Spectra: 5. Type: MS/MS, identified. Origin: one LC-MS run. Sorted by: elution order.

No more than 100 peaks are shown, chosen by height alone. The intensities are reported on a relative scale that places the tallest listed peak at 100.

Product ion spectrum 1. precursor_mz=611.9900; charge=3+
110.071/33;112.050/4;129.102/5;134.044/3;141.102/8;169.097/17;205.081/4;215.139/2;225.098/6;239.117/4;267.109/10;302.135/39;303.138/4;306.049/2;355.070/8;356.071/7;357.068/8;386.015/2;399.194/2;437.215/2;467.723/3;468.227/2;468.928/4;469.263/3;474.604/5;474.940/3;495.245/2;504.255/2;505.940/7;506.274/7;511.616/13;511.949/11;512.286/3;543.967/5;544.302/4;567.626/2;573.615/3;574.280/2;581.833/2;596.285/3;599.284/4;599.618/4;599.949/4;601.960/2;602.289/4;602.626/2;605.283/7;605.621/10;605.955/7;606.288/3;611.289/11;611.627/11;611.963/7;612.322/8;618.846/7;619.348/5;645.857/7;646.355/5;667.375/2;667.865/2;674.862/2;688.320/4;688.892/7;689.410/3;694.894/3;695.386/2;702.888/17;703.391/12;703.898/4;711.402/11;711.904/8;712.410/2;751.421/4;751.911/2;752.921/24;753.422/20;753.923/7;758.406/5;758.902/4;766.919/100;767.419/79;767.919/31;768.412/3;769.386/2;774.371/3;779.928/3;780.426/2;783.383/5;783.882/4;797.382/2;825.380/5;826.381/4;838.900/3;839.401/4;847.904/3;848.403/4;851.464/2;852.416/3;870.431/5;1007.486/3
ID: LEERPQRKAQPAQPAD [probable]
Identified fragments: 134.044 y1+, 205.081 y2+, 215.139 a2+, 302.135 y3+, 303.138 y3+ iso1, 618.846 b10++, 619.348 b10++ iso1, 667.375 b11++, 702.888 b12++, 703.391 b12++ iso1, 703.898 b12++ iso2, 758.406 b13-NH3++, 758.902 b13-NH3++ iso1, 766.919 b13++, 767.419 b13++ iso1, 767.919 b13++ iso2, 797.382 y8+, 852.416 y15-NH3++

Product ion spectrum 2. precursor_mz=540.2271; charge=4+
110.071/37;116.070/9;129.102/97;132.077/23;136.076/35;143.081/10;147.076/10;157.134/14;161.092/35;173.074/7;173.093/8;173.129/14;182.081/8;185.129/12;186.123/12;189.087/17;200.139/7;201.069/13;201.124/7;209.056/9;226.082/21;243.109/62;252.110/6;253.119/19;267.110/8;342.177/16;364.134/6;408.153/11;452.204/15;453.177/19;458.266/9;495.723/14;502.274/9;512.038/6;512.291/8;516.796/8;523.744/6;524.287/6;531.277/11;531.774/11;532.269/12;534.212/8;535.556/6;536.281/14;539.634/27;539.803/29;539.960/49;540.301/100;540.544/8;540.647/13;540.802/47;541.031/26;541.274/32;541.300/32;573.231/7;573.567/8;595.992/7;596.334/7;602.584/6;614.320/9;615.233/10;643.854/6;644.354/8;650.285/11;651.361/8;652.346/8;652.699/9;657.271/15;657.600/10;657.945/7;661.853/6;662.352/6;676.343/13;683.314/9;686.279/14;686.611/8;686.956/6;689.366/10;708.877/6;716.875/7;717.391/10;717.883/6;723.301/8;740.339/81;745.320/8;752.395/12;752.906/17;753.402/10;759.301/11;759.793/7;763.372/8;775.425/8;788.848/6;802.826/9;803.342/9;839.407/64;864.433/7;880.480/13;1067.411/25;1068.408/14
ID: TSGGHAEHEGKPYCNHPCYA [probable]
Identified fragments: 110.071 immonium H, 136.076 immonium Y, 161.092 a2+, 189.087 b2+, 253.119 y2+, 453.177 y4+, 534.212 y9++, 573.567 y15+++, 657.271 y18+++, 657.600 y18+++ iso1, 686.279 y19+++, 686.611 y19+++ iso1, 1067.411 y9+, 1068.408 y9+ iso1

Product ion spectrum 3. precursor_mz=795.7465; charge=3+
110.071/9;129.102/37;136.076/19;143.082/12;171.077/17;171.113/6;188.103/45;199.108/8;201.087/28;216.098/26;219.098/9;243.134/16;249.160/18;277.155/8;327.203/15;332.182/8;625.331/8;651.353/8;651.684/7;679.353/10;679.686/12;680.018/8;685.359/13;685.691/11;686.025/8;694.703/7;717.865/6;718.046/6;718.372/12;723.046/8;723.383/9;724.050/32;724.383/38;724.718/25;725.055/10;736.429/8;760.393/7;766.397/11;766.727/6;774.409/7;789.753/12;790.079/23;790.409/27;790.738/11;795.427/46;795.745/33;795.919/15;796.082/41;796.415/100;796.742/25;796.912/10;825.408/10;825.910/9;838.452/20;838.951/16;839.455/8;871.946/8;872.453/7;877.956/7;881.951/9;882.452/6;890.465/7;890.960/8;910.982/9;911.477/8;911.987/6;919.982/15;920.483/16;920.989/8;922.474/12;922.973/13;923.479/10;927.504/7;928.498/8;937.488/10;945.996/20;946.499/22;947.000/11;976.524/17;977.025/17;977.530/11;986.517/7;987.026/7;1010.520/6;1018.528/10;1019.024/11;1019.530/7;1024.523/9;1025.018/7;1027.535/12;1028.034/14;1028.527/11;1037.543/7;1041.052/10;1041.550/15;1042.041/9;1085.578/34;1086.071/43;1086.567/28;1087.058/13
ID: NTPTKTYGMGKGRAADLKYIEA [probable]
Identified fragments: 136.076 immonium Y, 188.103 a2+, 201.087 y2-H2O+, 216.098 b2+, 219.098 y2+, 327.203 int PTK, 332.182 y3+, 625.331 b6-H2O+, 724.050 y20+++, 724.383 y20+++ iso1, 724.718 y20+++ iso2, 725.055 y20+++ iso3, 736.429 y6+, 789.753 p-H2O+++, 790.079 p-NH3+++, 790.409 p-NH3+++ iso1, 790.738 p-NH3+++ iso2, 795.745 p+++, 796.082 p+++ iso1, 796.415 p+++ iso2, 825.408 b16++, 825.910 b16++ iso1, 871.946 y16++, 872.453 y16++ iso1, 881.951 b17++, 882.452 b17++ iso1, 922.474 y8+, 923.479 y8+ iso1, 937.488 b18-NH3++, 945.996 b18++, 946.499 b18++ iso1, 947.000 b18++ iso2, 986.517 y18++, 987.026 y18++ iso1, 1018.528 b19-H2O++, 1019.024 b19-H2O++ iso1, 1019.530 b19-H2O++ iso2, 1027.535 b19++, 1028.034 b19++ iso1, 1028.527 b19++ iso2, 1085.578 y20++, 1086.071 y20++ iso1, 1086.567 y20++ iso2

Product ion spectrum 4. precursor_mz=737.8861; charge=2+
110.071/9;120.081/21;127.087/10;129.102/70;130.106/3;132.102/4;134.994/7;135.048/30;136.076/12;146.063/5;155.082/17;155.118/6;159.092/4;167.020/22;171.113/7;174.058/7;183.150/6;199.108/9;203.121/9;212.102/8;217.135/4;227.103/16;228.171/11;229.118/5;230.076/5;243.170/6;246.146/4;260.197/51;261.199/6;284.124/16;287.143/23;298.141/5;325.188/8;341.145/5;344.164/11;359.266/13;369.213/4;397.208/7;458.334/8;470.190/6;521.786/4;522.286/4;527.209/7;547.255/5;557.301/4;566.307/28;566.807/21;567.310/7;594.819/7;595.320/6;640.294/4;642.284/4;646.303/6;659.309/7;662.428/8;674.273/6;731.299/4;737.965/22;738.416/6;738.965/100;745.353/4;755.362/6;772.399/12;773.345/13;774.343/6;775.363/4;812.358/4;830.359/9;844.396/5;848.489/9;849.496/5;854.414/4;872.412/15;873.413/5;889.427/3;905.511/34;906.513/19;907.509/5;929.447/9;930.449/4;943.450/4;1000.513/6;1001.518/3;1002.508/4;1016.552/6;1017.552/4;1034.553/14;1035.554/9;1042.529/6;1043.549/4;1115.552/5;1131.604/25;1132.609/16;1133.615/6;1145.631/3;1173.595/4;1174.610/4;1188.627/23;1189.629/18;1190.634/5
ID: [Acetyl]-MLGPEGGEGFVVKL [secure]
Identified fragments: 120.081 immonium F, 132.102 y1+, 146.063 a1+, 174.058 b1+, 243.170 y2-NH3+, 260.197 y2+, 261.199 y2+ iso1, 284.124 int GPE, 287.143 b2+, 341.145 int GPEG, 344.164 b3+, 359.266 y3+, 397.208 int LGPE, 458.334 y4+, 470.190 int PEGGE, 527.209 int PEGGEG, 557.301 y11-H2O++, 566.307 y11++, 566.807 y11++ iso1, 567.310 y11++ iso2, 594.819 y12++, 595.320 y12++ iso1, 662.428 y6+, 848.489 y8+, 849.496 y8+ iso1, 905.511 y9+, 906.513 y9+ iso1, 907.509 y9+ iso2, 1016.552 y10-H2O+, 1017.552 y10-H2O+ iso1, 1034.553 y10+, 1035.554 y10+ iso1, 1131.604 y11+, 1132.609 y11+ iso1, 1133.615 y11+ iso2, 1188.627 y12+, 1189.629 y12+ iso1, 1190.634 y12+ iso2

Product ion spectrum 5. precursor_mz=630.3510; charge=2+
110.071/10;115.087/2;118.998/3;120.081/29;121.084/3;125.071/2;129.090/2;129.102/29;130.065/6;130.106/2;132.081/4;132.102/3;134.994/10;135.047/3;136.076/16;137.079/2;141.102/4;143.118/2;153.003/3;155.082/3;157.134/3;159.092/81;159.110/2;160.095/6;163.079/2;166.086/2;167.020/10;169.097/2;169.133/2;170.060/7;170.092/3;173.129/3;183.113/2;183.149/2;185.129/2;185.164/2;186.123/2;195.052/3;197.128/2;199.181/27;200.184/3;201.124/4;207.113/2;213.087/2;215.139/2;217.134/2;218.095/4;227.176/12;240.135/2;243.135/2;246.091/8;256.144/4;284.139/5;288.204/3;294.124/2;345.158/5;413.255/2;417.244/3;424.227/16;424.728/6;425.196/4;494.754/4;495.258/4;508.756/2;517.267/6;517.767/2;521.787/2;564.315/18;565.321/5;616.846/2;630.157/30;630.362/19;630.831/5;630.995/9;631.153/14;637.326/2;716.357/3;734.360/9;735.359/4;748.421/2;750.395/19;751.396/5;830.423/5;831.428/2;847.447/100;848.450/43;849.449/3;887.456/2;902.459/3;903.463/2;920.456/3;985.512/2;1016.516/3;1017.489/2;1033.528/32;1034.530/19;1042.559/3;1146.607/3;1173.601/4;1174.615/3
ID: LIWPWFERL [secure]
Identified fragments: 120.081 immonium F, 121.084 immonium F iso1, 132.102 y1+, 159.092 immonium W, 160.095 immonium W iso1, 199.181 a2+, 200.184 a2+ iso1, 227.176 b2+, 256.144 int WP-CO, 284.139 int WP, 288.204 y2+, 413.255 b3+, 417.244 y3+, 424.227 y6++, 424.728 y6++ iso1, 508.756 y7-NH3++, 517.267 y7++, 517.767 y7++ iso1, 564.315 y4+, 565.321 y4+ iso1, 716.357 int PWFER, 750.395 y5+, 751.396 y5+ iso1, 830.423 y6-NH3+, 831.428 y6-NH3+ iso1, 847.447 y6+, 848.450 y6+ iso1, 849.449 y6+ iso2, 1033.528 y7+, 1034.530 y7+ iso1, 1146.607 y8+

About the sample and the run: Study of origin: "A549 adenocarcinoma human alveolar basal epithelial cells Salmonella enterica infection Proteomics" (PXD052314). Organisms in this study: Escherichia coli and Homo sapiens. The sample: strain: A549; material: cells. Protease digestion: not performed. Instrument and fragmentation method: Orbitrap Exploris 480, HCD.